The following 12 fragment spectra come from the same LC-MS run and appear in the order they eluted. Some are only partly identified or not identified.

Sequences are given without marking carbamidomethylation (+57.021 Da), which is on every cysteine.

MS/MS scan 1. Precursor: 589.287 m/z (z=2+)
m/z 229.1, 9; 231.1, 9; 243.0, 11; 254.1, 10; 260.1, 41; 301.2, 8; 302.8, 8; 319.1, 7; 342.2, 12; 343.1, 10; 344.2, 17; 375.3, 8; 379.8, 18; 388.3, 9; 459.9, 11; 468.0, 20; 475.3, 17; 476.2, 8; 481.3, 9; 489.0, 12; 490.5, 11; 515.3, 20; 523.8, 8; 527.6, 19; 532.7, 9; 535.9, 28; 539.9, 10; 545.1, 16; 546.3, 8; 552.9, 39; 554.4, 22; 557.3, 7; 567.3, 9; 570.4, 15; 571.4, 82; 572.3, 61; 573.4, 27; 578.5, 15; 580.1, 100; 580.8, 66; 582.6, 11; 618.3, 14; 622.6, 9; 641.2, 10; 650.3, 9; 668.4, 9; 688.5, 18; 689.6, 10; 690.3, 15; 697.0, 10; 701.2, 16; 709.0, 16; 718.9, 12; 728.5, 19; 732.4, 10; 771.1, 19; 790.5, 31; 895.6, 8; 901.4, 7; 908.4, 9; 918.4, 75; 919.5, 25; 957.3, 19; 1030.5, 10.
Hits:
1) MQQTAQDTVR [confident]
PTMs: none; Molecular formula: C46H80N16O18S; Calculated monoisotopic mass: 1176.5557 Da; Cleavages seen: 5 of 9; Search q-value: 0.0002
Matched peaks: b2-NH3 at 243.0 | b2 at 260.1 | y3 at 375.3 | b3 at 388.3 | y8++ at 459.9 | y9++ at 523.8 | prec-H2O++ at 580.1 | y5 at 618.3 | y7 at 790.5 | y8-NH3 at 901.4 | y8 at 918.4 | y8 iso1 at 919.5

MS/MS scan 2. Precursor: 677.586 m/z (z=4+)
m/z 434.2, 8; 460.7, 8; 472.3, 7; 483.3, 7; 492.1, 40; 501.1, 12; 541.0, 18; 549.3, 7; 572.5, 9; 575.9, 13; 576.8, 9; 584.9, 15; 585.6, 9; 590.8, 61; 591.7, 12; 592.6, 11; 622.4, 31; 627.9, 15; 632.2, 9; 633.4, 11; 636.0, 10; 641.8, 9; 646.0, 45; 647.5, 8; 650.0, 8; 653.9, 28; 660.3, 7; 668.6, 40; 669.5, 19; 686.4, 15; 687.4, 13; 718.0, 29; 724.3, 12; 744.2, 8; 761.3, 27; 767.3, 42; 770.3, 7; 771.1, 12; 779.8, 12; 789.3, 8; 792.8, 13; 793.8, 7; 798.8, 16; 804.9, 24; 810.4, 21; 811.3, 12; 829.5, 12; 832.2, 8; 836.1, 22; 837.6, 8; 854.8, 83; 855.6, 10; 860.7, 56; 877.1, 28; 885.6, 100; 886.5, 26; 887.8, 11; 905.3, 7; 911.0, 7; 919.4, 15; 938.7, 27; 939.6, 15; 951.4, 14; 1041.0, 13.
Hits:
1) [-17.0265]-QGKLEEAAKPDEQGQDEGKPEKQGK [confident]
PTMs: cyclisation to pyroglutamate on the N-terminus; Molecular formula: C113H183N33O44; Calculated monoisotopic mass: 2706.3097 Da; Cleavages seen: 5 of 24; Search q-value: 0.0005
Matched peaks: b11++ at 575.9 | y16+++ at 590.8 | y11++ at 622.4 | y6 at 686.4 | y14++ at 779.8 | b8 at 810.4 | b8 iso1 at 811.3 | b16++ or b24+++ at 854.8 | y16++ at 885.6 | b9 or b18-H2O++ at 938.7

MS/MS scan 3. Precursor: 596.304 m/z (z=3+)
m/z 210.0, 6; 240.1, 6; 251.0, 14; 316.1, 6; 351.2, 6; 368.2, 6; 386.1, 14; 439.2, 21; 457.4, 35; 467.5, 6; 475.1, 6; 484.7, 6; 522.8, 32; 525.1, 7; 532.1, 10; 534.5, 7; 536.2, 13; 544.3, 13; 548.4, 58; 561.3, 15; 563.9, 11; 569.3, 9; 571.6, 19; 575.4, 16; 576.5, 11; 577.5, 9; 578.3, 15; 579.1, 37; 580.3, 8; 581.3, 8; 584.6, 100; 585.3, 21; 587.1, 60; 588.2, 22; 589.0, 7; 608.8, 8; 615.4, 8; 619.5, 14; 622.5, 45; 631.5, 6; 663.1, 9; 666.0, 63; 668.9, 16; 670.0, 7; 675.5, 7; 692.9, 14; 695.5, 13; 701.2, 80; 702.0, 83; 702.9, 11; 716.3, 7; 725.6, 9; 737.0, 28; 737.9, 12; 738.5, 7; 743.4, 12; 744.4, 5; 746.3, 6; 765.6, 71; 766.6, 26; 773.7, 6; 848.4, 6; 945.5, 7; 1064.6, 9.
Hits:
1) GSLGAASAQPSEPKETTR [fairly confident]
PTMs: none; Molecular formula: C73H123N23O29; Calculated monoisotopic mass: 1785.8857 Da; Cleavages seen: 8 of 17; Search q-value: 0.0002
Matched peaks: b3-H2O at 240.1 | b5-H2O at 368.2 | b5 at 386.1 | b6-H2O at 439.2 | b6 at 457.4 | y9++ at 522.8 | b7 at 544.3 | y16+++ at 548.4 | y10++ at 587.1 | b8 at 615.4 | y11++ at 622.5 | y12++ at 666.0 | y13++ at 701.2 | y14++ at 737.0 | b9 at 743.4 | b9 iso1 at 744.4 | y15++ at 765.6

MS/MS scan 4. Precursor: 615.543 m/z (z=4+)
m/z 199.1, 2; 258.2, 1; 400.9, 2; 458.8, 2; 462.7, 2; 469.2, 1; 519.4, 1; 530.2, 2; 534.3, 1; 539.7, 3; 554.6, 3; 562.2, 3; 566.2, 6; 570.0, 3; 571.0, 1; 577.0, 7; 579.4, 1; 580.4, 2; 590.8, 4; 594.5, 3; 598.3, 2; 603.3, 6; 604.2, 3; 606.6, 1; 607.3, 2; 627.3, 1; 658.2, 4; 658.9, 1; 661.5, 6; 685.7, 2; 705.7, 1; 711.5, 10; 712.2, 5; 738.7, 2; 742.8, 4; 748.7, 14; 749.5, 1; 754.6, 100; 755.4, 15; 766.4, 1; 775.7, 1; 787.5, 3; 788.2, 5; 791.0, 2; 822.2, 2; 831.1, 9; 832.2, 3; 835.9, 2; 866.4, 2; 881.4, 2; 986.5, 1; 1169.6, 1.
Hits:
1) VVECEDGSSDKDARPALETQPR [fairly confident]
PTMs: only the fixed ones; Molecular formula: C99H163N31O40S; Calculated monoisotopic mass: 2458.1394 Da; Cleavages seen: 6 of 21; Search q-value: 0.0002
Matched peaks: y10++ at 570.0 | y16+++ at 577.0 | y18+++ at 658.2 | b12++ at 661.5 | y19+++ at 711.5 | y13++ or y20-H2O+++ at 748.7 | y20+++ at 754.6 | y21+++ at 787.5

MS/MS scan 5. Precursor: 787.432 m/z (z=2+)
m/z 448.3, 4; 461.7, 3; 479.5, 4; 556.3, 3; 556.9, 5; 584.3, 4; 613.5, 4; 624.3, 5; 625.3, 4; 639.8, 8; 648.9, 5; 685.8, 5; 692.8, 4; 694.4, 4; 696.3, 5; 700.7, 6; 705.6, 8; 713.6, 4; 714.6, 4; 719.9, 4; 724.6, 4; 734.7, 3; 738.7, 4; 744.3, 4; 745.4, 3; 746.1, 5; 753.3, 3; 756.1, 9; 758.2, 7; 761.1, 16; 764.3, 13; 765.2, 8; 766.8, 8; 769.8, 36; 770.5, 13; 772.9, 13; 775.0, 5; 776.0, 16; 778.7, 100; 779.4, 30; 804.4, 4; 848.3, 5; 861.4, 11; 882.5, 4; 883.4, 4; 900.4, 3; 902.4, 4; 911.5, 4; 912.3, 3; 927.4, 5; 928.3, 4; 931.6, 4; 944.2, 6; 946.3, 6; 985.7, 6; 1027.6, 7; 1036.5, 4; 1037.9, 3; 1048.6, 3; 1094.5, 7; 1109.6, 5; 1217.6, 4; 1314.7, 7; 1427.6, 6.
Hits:
1) QRVSGLEEQVSTLK [fairly confident]
PTMs: none; Molecular formula: C66H116N20O24; Calculated monoisotopic mass: 1572.8471 Da; Cleavages seen: 4 of 13; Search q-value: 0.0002
Matched peaks: y4 at 448.3 | a6 at 613.5 | b6-NH3 at 624.3 | b13-H2O++ at 705.6 | b7 at 770.5 | prec-H2O++ at 778.7 | prec-NH3++ at 779.4 | y7 at 804.4 | b8-NH3 at 882.5 | b9 at 1027.6 | b10-NH3 at 1109.6 | b12 at 1314.7

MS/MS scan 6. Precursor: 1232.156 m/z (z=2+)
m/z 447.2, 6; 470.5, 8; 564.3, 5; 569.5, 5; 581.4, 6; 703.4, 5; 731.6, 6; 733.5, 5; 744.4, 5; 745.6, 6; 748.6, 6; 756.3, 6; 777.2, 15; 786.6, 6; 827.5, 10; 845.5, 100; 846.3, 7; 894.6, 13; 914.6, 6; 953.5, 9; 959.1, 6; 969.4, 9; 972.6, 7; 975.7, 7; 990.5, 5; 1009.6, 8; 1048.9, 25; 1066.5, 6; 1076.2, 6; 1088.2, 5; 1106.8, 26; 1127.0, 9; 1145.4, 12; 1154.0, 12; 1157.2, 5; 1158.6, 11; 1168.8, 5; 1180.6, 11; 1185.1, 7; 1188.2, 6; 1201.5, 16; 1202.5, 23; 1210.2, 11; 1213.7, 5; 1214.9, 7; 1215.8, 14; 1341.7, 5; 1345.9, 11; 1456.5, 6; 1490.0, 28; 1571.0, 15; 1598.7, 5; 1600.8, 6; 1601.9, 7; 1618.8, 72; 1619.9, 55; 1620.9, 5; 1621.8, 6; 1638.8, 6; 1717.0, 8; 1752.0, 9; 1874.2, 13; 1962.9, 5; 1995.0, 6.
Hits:
1) KANRPYDEPKLQEYTQTILR [fairly confident]
PTMs: none; Molecular formula: C109H175N31O34; Calculated monoisotopic mass: 2462.2918 Da; Cleavages seen: 6 of 19; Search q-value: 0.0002
Matched peaks: b4 at 470.5 | y6 at 731.6 | y12++ at 745.6 | b7-H2O at 827.5 | b7 at 845.5 | y7 at 894.6 | b19++ at 1145.4 | y12 at 1490.0 | y13-H2O at 1600.8 | y13-NH3 at 1601.9 | y13 at 1618.8 | y13 iso1 at 1619.9 | y14-NH3 at 1717.0

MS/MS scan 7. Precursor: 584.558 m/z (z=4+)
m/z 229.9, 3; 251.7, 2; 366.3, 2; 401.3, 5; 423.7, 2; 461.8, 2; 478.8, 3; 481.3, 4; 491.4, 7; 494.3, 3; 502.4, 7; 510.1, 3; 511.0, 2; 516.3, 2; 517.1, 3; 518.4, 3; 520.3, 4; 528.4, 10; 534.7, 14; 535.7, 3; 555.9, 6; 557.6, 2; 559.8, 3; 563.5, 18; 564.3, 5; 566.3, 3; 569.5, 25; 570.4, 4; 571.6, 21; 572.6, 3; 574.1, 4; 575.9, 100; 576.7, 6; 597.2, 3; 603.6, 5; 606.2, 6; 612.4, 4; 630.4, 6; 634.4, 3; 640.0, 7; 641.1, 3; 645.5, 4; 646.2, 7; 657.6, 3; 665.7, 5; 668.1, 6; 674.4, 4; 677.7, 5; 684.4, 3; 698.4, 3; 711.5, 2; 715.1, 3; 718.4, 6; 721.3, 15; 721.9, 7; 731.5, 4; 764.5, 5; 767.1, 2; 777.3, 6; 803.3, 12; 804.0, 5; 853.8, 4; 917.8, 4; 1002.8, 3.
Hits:
1) ANRPYDEPKLQEYTQTILR [fairly confident]
PTMs: none; Molecular formula: C103H163N29O33; Calculated monoisotopic mass: 2334.1968 Da; Cleavages seen: 5 of 18; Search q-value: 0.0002
Matched peaks: y3 at 401.3 | y4 at 502.4 | y13-H2O+++ or y13-NH3+++ at 534.7 | b14-H2O+++ at 563.5 | b14+++ at 569.5 | y9++ at 575.9 | y5 at 630.4 | b12++ or b18+++ at 721.3 | y6 at 731.5 | b13++ at 803.3

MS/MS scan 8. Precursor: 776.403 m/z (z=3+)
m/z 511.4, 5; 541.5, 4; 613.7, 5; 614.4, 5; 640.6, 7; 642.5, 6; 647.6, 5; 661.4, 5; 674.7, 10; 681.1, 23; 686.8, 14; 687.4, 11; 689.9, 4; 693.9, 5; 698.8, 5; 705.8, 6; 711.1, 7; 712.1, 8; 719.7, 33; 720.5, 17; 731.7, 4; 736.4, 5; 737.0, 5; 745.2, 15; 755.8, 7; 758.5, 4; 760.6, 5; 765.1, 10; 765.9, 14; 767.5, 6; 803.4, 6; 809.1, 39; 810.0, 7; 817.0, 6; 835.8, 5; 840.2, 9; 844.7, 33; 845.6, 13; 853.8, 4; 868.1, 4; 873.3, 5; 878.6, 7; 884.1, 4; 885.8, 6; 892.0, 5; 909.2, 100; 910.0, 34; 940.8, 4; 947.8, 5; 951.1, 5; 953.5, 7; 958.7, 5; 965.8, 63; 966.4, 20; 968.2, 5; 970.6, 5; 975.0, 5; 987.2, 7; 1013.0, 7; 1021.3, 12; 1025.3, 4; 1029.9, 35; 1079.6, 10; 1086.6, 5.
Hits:
1) VAVQLEASPDFLAAPEEKEQR [fairly confident]
PTMs: none; Molecular formula: C102H163N27O35; Calculated monoisotopic mass: 2326.1805 Da; Cleavages seen: 7 of 20; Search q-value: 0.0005
Matched peaks: b5 at 511.4 | y18+++ at 686.8 | y19+++ at 719.7 | y13++ at 765.9 | y14++ at 809.1 | y15++ at 844.7 | y16++ at 909.2 | y17++ at 965.8 | y18++ at 1029.9

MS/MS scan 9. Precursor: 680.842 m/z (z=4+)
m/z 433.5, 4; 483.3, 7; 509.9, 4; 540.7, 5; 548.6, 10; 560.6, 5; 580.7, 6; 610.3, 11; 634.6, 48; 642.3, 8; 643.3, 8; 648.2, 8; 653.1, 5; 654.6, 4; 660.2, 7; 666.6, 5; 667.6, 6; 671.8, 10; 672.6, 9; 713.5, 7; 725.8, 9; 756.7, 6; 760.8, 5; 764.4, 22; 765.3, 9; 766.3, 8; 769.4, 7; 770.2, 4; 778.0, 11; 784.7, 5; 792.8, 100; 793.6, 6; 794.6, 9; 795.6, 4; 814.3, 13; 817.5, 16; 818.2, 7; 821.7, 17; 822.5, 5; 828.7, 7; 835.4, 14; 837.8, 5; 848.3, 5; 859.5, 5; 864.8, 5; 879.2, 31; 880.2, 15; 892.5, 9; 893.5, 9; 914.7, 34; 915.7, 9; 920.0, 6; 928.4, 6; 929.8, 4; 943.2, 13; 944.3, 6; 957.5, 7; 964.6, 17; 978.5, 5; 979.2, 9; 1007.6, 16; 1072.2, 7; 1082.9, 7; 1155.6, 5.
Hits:
1) YPEGGKMTQYLENM[+15.9949]KIGDTILFR [doubtful]
2) YPEGGKM[+15.9949]TQYLENMKIGDTILFR [doubtful]
3) ANKTSGTPGNRPGSVIRVYGDENSDK picked at isotope +1 [doubtful]
Matched peaks (top candidate): y4 at 548.6 | b13++ at 756.7 | y6 at 764.4 | y6 iso1 at 765.3 | y20+++ at 778.0 | y7 at 821.7 | y7 iso1 at 822.5 | a9 at 964.6 | b17++ at 979.2 | b10 at 1155.6

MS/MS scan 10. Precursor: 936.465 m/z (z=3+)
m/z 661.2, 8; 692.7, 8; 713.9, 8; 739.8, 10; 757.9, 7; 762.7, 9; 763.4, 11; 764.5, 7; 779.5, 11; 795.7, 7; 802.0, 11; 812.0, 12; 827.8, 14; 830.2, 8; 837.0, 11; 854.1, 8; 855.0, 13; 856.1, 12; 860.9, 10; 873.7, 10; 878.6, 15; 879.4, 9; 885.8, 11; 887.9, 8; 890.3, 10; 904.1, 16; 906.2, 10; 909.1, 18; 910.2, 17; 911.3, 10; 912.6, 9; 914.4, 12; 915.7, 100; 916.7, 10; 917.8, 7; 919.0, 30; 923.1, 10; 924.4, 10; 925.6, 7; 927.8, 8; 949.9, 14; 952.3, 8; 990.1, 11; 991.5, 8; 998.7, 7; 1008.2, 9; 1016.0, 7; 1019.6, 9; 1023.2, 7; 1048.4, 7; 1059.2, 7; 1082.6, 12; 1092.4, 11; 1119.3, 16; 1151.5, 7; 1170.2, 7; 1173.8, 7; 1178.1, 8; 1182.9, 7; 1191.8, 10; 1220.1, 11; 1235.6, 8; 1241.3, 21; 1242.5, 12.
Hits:
1) LNVVEQEKIDQLM[+15.9949]IEMDGTENKSK [tentative]
2) LNVVEQEKIDQLMIEM[+15.9949]DGTENKSK [doubtful]
Matched peaks (top candidate): y7 at 763.4 | y8 at 878.6 | y8 iso1 at 879.4 | y17++ at 998.7 | b17++ at 1023.2 | y20++ at 1191.8 | y21++ at 1241.3

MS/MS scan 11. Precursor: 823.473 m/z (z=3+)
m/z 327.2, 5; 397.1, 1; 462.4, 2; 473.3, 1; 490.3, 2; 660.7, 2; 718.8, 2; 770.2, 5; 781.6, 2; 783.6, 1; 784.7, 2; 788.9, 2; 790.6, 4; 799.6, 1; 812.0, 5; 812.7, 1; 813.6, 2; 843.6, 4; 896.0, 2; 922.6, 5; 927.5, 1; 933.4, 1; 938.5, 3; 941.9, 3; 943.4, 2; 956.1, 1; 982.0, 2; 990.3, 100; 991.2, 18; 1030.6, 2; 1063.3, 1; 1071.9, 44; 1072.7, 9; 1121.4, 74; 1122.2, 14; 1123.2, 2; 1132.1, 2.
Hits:
1) VQVYPPVGAMSAPTQLQLSLLKK [tentative]
Matched peaks: b3 at 327.2 | y22+++ at 790.6 | y16++ at 843.6 | y18++ at 941.9 | y19++ at 990.3 | y20++ at 1071.9 | y21++ at 1121.4

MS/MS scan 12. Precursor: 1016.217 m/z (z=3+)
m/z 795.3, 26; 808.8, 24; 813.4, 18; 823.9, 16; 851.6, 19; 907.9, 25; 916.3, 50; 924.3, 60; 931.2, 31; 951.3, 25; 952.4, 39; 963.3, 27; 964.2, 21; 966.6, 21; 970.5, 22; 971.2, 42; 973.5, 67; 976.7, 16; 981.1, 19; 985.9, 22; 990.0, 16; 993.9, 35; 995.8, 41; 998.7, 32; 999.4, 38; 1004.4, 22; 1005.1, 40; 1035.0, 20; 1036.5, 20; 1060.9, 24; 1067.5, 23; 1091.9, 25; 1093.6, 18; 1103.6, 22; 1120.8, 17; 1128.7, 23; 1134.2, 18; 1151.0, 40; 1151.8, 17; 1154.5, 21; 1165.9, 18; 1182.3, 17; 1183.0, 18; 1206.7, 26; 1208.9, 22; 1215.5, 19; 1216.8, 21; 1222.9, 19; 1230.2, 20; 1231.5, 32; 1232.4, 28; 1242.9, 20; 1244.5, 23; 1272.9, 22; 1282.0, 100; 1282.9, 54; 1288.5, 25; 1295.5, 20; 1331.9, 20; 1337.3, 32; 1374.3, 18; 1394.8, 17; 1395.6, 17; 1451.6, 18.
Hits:
1) CPNLTYLNLSGNKIKDLSTVEALQNLK [fairly confident]
PTMs: only the fixed ones; Molecular formula: C133H224N36O43S; Calculated monoisotopic mass: 3045.6169 Da; Cleavages seen: 6 of 26; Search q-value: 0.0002
Matched peaks: b16++ at 916.3 | b17++ at 973.5 | y11 or b11-H2O at 1215.5 | b22++ at 1216.8 | y22++ at 1231.5 | y23++ at 1282.0 | b24++ at 1337.3

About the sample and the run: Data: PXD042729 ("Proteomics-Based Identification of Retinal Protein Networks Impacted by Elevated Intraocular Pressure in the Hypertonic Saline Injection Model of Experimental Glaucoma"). The specimen is from Rattus norvegicus. Sample conditions: strain: Brown Norway; material: retina; health: ocular hypertension; treatment: hypertonic saline episcleral vein injection; time: 3 weeks after ocular hypertension. Digest: trypsin. Instrument used: LTQ Orbitrap Velos. The fragment scans are low resolution (about ±0.5 m/z).